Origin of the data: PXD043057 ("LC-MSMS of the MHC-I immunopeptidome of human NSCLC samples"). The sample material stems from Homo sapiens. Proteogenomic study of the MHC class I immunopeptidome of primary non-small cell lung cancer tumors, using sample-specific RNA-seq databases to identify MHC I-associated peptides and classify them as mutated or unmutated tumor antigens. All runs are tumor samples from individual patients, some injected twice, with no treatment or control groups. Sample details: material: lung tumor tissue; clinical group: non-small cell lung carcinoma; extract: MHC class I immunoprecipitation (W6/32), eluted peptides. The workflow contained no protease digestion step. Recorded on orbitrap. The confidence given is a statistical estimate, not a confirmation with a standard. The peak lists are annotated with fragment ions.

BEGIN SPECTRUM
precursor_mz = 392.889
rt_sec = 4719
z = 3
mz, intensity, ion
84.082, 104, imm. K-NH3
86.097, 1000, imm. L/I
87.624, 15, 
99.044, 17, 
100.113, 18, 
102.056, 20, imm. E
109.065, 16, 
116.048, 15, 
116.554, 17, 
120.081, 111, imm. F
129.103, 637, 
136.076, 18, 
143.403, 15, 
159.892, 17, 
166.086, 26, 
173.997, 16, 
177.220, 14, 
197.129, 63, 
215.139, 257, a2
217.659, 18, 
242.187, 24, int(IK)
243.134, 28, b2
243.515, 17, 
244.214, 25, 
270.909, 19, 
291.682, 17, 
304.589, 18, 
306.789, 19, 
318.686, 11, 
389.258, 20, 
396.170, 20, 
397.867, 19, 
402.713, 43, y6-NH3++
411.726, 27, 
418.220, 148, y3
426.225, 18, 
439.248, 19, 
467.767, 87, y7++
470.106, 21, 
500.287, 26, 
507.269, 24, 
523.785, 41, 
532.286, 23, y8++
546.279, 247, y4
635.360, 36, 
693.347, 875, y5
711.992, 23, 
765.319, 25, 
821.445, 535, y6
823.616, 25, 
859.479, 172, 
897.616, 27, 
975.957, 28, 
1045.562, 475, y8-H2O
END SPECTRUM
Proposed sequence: IEIKFQGRW (prob. 0.99)
Mods: none | Molecular formula: C56H85N15O13 | Monoisotopic mass: 1175.6451 Da | Matched intensity: 71% | From protein: Scavenger receptor cysteine-rich type 1 protein M130 (CD163, Q86VB7) | Location: 172-180 | Protein's organism: Homo sapiens